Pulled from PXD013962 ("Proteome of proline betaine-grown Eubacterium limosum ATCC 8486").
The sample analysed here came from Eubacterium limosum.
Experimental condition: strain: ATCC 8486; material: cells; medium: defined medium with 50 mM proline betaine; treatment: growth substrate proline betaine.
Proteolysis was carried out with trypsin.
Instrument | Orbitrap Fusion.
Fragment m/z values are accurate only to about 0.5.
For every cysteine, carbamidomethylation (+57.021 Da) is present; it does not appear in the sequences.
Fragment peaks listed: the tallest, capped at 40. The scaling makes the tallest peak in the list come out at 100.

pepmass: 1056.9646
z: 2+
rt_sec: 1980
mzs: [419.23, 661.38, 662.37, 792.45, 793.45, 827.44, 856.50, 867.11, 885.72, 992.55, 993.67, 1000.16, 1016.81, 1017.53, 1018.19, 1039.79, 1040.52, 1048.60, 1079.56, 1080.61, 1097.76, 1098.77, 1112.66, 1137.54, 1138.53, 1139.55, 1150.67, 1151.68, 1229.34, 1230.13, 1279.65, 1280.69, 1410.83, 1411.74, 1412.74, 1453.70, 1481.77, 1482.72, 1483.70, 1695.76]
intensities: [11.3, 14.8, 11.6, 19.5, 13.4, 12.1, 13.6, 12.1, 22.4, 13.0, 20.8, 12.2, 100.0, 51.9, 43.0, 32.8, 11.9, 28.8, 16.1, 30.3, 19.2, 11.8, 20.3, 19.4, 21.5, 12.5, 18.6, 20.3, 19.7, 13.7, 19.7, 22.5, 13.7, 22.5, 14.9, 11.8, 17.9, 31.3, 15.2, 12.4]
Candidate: AGEADGMAMEASSLMLEGSQK
Confidence: probable, 90%
Calculated mass: 2111.9173 Da
Mass error: -1.3 ppm
Share of listed intensity explained: 17%
Backbone bonds with an ion: 9 of 20
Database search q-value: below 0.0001
Protein match: DUF6376 family protein (B2M23_13075, A0AAC9QUV8)
Protein positions: 137-157
Taxon: Eubacterium limosum
Measured neutral mass: 2111.915 Da
Assigned peaks:
1279.65,y12
792.45,y7
1150.67,y11
1481.77,y14
1079.56,y10
661.38,y6
1410.83,y13
992.55,y9
419.23,y4